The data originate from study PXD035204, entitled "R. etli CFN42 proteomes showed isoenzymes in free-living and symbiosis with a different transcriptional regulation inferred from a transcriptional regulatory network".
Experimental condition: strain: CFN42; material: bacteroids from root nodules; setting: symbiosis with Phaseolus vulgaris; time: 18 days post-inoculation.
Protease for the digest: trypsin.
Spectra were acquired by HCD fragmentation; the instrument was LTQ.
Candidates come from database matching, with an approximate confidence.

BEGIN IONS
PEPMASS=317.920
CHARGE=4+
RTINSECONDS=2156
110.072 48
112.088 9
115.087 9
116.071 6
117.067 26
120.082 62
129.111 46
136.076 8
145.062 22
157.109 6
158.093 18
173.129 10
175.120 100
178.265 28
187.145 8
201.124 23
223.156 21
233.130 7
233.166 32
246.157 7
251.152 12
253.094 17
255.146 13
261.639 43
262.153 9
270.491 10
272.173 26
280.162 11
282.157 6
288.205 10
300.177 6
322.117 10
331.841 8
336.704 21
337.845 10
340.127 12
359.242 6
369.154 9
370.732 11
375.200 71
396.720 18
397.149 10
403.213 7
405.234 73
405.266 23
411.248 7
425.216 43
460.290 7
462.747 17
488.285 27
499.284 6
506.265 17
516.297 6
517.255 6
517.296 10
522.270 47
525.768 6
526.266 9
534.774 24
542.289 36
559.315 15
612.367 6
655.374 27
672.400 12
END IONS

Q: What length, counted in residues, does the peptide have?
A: It has 11 residues.

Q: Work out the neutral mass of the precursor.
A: By the relation M = (m/z − 1.00728) × 4, M is 1267.651 Da.

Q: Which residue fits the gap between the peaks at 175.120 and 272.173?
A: For a gap of 97.053, the match is proline (P), with residue mass 97.053.

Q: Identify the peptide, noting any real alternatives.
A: LSGSDHIMRPR
Confidence: 99%

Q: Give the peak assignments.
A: 175.120 -> y(1), 272.173 -> y(2), 559.315 -> y(4), 280.162 -> y(4)++, 672.400 -> y(5), 336.704 -> y(5)++, 405.234 -> y(6)++, 270.491 -> y(6)+++, 462.747 -> y(7)++, 506.265 -> y(8)++, 337.845 -> y(8)+++, 534.774 -> y(9)++, 201.124 -> b(2), 157.109 -> y(1)-H2O, 158.093 -> y(1)-NH3, 255.146 -> y(2)-NH3, 411.248 -> y(3)-NH3, 542.289 -> y(4)-NH3, 655.374 -> y(5)-NH3, 396.720 -> y(6)-NH3++, 525.768 -> y(9)-H2O++, 526.266 -> y(9)-NH3++, 173.129 -> a(2), 117.067 -> internal SG-CO, 145.062 -> internal SG, 223.156 -> internal HI-CO, 251.152 -> internal HI, 253.094 -> internal DH, 322.117 -> internal SDH-H2O, 340.127 -> internal SDH, 397.149 -> internal GSDH, 110.072 -> immonium H, 112.088 -> immonium R-NH3